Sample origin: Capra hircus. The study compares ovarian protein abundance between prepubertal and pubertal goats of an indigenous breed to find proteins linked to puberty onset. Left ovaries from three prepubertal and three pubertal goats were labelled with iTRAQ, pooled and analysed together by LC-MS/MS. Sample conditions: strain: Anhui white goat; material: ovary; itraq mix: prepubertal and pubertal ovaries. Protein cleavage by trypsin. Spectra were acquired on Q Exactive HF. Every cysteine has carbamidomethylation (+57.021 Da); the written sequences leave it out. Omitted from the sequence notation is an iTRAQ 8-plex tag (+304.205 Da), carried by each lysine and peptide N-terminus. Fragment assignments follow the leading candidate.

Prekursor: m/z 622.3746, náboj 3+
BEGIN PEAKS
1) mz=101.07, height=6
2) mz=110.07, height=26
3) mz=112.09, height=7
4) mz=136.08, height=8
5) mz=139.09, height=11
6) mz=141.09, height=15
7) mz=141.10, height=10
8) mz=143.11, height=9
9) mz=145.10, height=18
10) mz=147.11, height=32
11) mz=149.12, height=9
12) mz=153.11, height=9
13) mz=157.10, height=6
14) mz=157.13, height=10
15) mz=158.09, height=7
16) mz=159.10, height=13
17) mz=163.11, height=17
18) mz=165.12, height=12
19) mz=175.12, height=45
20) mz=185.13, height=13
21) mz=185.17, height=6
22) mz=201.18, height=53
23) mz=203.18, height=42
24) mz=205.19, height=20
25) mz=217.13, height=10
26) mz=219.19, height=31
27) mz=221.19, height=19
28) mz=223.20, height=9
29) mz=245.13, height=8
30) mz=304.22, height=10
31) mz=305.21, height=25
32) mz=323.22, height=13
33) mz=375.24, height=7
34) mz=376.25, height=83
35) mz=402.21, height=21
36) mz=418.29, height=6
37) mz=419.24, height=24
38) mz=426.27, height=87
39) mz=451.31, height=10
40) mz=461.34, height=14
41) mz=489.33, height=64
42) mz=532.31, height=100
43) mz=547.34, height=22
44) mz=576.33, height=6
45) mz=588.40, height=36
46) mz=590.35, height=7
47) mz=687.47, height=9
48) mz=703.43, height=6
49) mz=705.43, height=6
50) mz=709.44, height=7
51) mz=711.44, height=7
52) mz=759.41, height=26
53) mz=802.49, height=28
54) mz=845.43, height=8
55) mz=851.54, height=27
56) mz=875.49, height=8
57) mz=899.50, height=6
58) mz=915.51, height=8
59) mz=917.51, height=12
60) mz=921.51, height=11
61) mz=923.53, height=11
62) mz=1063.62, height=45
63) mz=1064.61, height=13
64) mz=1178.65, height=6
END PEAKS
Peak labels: 532.31 -> y6^2; 426.27 -> y4^2; 376.25 -> b1; 489.33 -> b2; 1063.62 -> y6; 175.12 -> y1; 588.40 -> b3; 802.49 -> b5; 851.54 -> y4; 305.21 -> tag ion; 419.24 -> y3; 402.21 -> y3-NH3; 461.34 -> a2; 217.13 -> PF-CO internal; 687.47 -> b4; 245.13 -> PF internal; 112.09 -> imm R-NH3; 158.09 -> y1-NH3; 1178.65 -> y7
What it could be:
  ALVVDPDKPFR (99%)
Share of listed intensity explained: 51%
Bond coverage: 8 of 10
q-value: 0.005
Order taken from the database: P6-D7, P9-F10